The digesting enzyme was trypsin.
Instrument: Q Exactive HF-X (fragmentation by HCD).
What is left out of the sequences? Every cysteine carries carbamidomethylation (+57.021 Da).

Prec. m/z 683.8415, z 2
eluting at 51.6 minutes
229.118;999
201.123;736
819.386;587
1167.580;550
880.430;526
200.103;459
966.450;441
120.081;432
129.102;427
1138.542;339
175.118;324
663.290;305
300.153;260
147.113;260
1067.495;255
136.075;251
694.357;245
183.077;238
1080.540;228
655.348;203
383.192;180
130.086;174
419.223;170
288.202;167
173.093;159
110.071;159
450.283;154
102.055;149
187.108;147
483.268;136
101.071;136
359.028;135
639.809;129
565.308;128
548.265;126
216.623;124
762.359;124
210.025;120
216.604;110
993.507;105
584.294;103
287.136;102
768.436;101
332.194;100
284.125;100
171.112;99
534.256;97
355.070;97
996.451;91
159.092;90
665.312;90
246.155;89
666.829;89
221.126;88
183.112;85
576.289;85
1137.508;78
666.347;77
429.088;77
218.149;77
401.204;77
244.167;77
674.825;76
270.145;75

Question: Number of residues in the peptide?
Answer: Residues: 11.

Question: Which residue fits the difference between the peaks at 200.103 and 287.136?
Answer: The interval measures 87.033 and matches serine (S), residue mass 87.032.

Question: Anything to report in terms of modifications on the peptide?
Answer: No reportable modification.

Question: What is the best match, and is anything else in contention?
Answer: AQSSLWEDKFR - near certain

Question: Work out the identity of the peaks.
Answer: y9 1167.580; y6 880.430; b2 200.103; immonium F 120.081; y1 175.118; y5 694.357; b2-NH3 183.077; y8 1080.540; y3 450.283; immonium E 102.055; immonium Q 101.071; y10-NH3(2+) 639.809; y4 565.308; y7 993.507; y9(2+) 584.294; b3 287.136; immonium W 159.092; p-H2O(2+) 674.825